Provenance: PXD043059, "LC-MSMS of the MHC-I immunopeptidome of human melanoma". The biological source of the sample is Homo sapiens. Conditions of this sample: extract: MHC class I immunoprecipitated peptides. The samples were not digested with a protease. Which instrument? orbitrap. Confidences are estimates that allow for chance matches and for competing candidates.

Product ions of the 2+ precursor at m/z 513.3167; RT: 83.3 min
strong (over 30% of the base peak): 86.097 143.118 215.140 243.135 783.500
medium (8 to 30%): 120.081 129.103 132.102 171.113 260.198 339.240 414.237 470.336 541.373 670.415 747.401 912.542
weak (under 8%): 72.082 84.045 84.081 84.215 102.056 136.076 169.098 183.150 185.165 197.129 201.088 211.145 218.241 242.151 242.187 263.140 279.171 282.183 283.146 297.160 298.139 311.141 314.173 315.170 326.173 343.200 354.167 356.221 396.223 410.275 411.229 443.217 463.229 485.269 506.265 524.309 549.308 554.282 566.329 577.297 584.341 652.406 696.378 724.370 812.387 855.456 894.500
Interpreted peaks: imm E-H2O = 84.05, imm K-NH3 = 84.08, imm L/I = 86.10, imm E = 102.06, y1+ = 132.10, int. AP = 169.10, int. PL-CO = 183.15, int. EA = 201.09, int. PL = 211.15, a2+ = 215.14, y2-H2O+ = 242.19, b2+ = 243.14, y2+ = 260.20, int. APL = 282.18, int. EAP = 298.14, int. LEA = 314.17, int. PLK = 339.24, b3+ = 356.22, int. APLK = 410.28, int. LEAP = 411.23, int. ELEA = 443.22, y4+ = 470.34, y5+ = 541.37, y6-H2O+ = 652.41, y6+ = 670.42, y7+ = 783.50, y8+ = 912.54
Sequences that fit:
1. LELEAPLKI [99%]
Mods: none | Calculated monoisotopic mass: 1024.6168 Da | Matched intensity: 65% | Bonds covered: 7 of 8 | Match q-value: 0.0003 | Neutral mass: 1024.619 Da | Order taken from the database: P6-L7